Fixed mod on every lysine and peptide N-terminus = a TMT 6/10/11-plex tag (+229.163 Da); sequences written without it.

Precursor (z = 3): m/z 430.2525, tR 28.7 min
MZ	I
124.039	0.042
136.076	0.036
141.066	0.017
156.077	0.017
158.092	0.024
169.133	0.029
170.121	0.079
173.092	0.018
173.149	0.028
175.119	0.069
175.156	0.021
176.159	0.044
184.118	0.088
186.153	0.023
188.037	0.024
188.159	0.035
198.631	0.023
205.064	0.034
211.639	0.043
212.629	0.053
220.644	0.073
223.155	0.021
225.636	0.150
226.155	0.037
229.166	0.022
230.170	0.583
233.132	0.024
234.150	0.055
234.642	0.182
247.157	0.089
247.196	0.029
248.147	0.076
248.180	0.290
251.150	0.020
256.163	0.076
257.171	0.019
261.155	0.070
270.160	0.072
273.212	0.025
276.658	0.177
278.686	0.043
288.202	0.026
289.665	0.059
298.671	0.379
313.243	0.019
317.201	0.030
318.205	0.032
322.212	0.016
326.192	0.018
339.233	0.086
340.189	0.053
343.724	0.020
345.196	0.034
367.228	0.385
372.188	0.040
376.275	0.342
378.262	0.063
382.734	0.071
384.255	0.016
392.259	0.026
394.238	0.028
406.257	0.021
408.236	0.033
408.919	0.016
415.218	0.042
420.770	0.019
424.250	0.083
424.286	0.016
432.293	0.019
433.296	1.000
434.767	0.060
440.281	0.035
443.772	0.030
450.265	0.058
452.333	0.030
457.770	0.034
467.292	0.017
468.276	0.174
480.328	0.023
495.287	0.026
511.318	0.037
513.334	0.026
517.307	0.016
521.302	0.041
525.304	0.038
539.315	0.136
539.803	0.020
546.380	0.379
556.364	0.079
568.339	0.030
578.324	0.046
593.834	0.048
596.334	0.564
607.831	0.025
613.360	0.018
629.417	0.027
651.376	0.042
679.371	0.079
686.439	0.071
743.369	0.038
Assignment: HTAGM(ox)LGK - 0.99
Modified residues: oxidation on M5; Theoretical neutral mass: 1287.7375 Da; Intensity explained: 65%; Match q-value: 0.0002; Measured neutral mass: 1287.736 Da
Peaks accounted for: {"173.092": "internal TA", "184.118": "b1++", "205.064": "internal GM(ox)", "225.636": "b2-H2O++", "230.170": "whole tag", "234.642": "b2++", "261.155": "b3-H2O++", "270.160": "b3++", "289.665": "b4-H2O++", "298.671": "b4++", "339.233": "a1+", "367.228": "b1+", "372.188": "b5++", "376.275": "y1+", "408.919": "precursor-CH4SO+++", "424.250": "precursor-H2O+++", "433.296": "y2+", "440.281": "a2+", "450.265": "b2-H2O+", "468.276": "b2+", "511.318": "a3+", "521.302": "b3-H2O+", "539.315": "b3+", "546.380": "y3+", "568.339": "a4+", "578.324": "b4-H2O+", "596.334": "b4+", "629.417": "y4-CH4SO+", "679.371": "b5-CH4SO+", "686.439": "y5-CH4SO+", "743.369": "b5+"}

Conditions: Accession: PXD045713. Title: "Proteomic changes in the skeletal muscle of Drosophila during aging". organism=Drosophila melanogaster. The sample: run type: fraction series; strain: w1118; material: thorax (skeletal muscle), male; mixed conditions: age 1 week and 8 weeks; fraction: 1. Digested with trypsin. Instrument used: Orbitrap Fusion. Fragmentation used: HCD.